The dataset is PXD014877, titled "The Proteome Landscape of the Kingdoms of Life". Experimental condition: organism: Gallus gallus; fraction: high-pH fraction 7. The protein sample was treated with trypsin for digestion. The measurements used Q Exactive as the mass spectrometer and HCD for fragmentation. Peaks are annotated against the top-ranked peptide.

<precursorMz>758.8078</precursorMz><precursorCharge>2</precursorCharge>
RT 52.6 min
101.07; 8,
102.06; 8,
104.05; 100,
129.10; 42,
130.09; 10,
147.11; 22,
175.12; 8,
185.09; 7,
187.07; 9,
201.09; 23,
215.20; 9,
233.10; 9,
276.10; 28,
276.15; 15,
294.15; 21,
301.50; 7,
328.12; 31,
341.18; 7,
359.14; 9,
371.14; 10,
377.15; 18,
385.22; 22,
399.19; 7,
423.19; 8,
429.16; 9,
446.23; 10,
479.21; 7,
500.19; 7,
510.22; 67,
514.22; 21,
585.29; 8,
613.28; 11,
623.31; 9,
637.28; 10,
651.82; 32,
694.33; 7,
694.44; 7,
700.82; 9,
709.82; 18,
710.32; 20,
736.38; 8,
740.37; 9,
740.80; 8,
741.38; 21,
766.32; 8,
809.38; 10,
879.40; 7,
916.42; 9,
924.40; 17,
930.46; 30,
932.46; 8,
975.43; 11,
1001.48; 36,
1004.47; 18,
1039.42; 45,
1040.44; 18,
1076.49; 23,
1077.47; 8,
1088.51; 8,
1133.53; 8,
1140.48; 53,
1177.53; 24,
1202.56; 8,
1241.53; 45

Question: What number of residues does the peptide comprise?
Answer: Number of residues: 14.

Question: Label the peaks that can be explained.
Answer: 147.11 (y1), 294.15 (y2), 423.19 (y3), 510.22 (y4), 623.31 (y5), 809.38 (y7), 924.40 (y8), 1039.42 (y9), 1140.48 (y10), 1241.53 (y11), 276.10 (b3), 377.15 (b4), 129.10 (y1-H2O), 130.09 (y1-NH3), 446.23 (y4-CH4SO), 975.43 (y9-CH4SO), 1076.49 (y10-CH4SO), 1177.53 (y11-CH4SO), 359.14 (b4-H2O), 187.07 (internal-DA), 233.10 (internal-MT), 102.06 (imm(E)), 104.05 (imm(M))

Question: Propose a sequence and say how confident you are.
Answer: SGMTTDDDAISEM[+15.9949]K (99%)

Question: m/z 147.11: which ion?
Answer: m/z 147.11 corresponds to y1, i.e. the last residue (K), charge 1+.

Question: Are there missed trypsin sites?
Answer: Zero missed sites.

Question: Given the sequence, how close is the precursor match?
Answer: Expected m/z 758.8107; deviation -3.9 ppm.

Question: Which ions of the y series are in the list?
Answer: y1, y2, y3, y4, y5, y7, y8, y9, y10 and y11.